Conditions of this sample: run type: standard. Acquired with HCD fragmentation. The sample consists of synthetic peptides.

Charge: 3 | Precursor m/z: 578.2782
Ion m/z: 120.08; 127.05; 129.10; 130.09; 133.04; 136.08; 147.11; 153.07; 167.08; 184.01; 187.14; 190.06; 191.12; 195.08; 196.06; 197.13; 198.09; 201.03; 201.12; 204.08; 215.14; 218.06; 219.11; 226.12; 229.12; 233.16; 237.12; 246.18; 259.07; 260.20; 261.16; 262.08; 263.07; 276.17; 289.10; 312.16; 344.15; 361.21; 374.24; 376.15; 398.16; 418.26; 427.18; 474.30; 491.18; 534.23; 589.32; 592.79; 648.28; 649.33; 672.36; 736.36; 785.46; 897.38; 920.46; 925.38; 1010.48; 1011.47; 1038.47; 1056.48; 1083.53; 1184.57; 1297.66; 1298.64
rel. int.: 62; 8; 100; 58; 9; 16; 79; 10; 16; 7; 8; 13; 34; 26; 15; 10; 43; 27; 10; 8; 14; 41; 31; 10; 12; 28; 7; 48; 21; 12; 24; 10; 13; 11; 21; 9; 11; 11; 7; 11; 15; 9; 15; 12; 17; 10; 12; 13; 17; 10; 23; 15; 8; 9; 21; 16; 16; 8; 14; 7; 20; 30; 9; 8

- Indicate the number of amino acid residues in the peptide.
  Peptide length = 15 residues.

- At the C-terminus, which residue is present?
  It is lysine (K).

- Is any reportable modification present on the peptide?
  Yes, the peptide bears carbamidomethylation on C2 and carbamidomethylation on C8.

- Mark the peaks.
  {"129.10": "y1-H2O", "147.11": "y1", "120.08": "F immonium", "130.09": "y1-NH3", "218.06": "b2", "1184.57": "y10", "289.10": "b3", "920.46": "y8", "1083.53": "y9", "136.08": "Y immonium", "190.06": "a2", "592.79": "y10 2+", "260.20": "y2", "201.12": "y4-NH3 2+", "649.33": "y11 2+", "1297.66": "y11", "133.04": "C(cam) immonium", "418.26": "y4"}

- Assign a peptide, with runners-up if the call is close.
  GC[Carbamidomethyl]AFLTYC[Carbamidomethyl]ARDSAIK, near certain

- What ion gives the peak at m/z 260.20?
  m/z: 260.20 | Ion: y2 | Description: the last 2 residues (IK), charge 1+

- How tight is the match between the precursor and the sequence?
  Compared with the calculated m/z (578.2764), the error amounts to +3.2 ppm.

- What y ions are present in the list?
  y1, y2, y4, y8, y9, y10 and y11.